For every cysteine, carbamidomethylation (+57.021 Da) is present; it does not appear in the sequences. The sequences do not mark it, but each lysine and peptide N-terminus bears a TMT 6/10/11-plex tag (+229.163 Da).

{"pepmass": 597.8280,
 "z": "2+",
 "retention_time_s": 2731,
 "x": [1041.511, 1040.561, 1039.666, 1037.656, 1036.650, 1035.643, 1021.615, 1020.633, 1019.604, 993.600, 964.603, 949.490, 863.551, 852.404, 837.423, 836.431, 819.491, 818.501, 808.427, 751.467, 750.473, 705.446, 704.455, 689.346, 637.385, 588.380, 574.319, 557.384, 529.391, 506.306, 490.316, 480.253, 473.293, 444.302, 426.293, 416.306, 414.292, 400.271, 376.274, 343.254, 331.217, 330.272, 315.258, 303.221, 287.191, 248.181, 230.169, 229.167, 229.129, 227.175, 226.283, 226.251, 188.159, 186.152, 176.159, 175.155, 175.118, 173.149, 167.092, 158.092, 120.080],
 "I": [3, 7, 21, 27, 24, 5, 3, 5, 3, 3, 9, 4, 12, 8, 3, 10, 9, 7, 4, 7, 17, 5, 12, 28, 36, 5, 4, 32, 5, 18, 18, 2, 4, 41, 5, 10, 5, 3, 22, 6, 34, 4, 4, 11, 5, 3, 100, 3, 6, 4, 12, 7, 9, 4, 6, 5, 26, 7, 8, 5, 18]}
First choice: LACDFLAR (99%)
Chemical formula: C50[13C]4H88N13[15N]O14S; Intensity explained: 33%; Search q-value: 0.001; Source protein: pre-rRNA 2'-O-ribose RNA methyltransferase FTSJ3 (FTSJ3, Q8IY81); Neutral mass: 1193.641 Da
Peak labels: imm. F (120.080), y1-NH3 (158.092), y1 (175.118), y2-NH3 (229.129), cleaved tag (230.169), a1 (315.258), b1 (343.254), b2 (414.292), y4 (506.306), b3 (574.319), b4 (689.346), b5 (836.431), y7 (852.404), b6 (949.490)

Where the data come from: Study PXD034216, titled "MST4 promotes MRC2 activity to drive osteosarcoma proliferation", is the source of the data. Species sampled: Homo sapiens. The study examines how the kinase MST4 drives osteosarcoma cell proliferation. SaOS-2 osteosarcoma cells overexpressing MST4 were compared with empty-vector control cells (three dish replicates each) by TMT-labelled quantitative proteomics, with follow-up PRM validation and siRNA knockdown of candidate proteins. Conditions of this sample: strain: SaOS-2; material: osteosarcoma cells; tmt mix: MST4 overexpression and empty vector control, three replicates each. Proteins were subjected to digestion with trypsin. Instrument and fragmentation method: Orbitrap Fusion, HCD.